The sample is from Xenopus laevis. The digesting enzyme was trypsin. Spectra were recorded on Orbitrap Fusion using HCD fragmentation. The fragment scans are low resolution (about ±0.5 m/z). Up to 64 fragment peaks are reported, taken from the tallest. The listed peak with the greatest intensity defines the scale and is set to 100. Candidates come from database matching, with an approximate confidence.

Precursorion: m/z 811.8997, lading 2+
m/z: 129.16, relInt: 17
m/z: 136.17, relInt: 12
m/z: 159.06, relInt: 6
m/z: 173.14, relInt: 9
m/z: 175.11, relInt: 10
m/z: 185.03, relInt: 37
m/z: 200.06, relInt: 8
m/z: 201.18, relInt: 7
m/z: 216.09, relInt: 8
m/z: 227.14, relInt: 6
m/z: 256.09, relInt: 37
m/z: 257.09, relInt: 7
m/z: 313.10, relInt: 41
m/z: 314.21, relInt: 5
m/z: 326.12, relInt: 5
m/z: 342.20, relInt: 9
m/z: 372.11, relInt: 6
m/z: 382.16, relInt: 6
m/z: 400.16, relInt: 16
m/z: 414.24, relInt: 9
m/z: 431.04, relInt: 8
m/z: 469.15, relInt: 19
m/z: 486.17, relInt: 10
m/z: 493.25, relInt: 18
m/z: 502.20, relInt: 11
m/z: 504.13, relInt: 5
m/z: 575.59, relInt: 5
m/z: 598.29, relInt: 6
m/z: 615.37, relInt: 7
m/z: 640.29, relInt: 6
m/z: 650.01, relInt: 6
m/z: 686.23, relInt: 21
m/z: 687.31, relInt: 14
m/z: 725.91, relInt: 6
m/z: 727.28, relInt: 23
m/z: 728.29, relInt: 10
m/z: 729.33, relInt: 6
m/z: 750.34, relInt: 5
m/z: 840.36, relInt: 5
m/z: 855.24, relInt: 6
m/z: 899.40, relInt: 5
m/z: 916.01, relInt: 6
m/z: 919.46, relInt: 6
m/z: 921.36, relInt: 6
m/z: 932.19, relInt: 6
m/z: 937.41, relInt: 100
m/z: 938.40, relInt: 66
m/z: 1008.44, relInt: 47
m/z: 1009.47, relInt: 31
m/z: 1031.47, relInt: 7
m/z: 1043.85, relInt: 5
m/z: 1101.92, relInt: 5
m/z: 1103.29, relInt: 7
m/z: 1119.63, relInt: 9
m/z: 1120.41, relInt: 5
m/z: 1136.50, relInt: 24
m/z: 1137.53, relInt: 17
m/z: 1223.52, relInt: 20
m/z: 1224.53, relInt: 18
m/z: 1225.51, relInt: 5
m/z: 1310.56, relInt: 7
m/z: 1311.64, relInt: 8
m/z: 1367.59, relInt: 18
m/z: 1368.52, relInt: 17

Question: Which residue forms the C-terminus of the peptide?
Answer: The residue is arginine (R).

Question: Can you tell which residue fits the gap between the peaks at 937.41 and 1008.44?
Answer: The match is alanine (A): gap 71.03, residue mass 71.04.

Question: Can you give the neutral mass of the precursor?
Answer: 1621.785 Da, found by subtracting 1.00728 from the m/z and multiplying the difference by 2.

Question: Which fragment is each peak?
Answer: 175.11 y1 +R, 493.25 y4 +GFN, 640.29 y5 +F, 727.28 y6 +S, 840.36 y7 +I, 937.41 y8 +P, 1008.44 y9 +A, 1136.50 y10 +Q, 1223.52 y11 +S, 1310.56 y12 +S, 1367.59 y13 +G, 185.03 b2 +[Acetyl]-AA, 256.09 b3 +A, 313.10 b4 +G, 400.16 b5 +S, 615.37 b7 +SQ, 686.23 b8 +A, 919.46 y8-H2O, 382.16 b5-H2O, 469.15 b6-H2O, 598.29 b7-NH3, 372.11 a5, 728.29 y6 isotope, 938.40 y8 isotope, 1009.47 y9 isotope, 1137.53 y10 isotope, 1224.53 y11 isotope, 1368.52 y13 isotope

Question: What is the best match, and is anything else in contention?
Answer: [Acetyl]-AAAGSSQAPISFGFNR
ID confidence: firm, 99%

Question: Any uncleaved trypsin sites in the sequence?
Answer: Missed sites: 0.

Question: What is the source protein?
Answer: G-patch domain and KOW motifs-containing protein (gpkow, Q6NU07), residues 2 to 17 (shared; other genes: 1).

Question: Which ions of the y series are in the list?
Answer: y1, y4, y5, y6, y7, y8, y9, y10, y11, y12 and y13.

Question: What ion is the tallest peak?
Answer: Peak m/z 937.41 -> y8: the last 8 residues (PISFGFNR), charge 1+.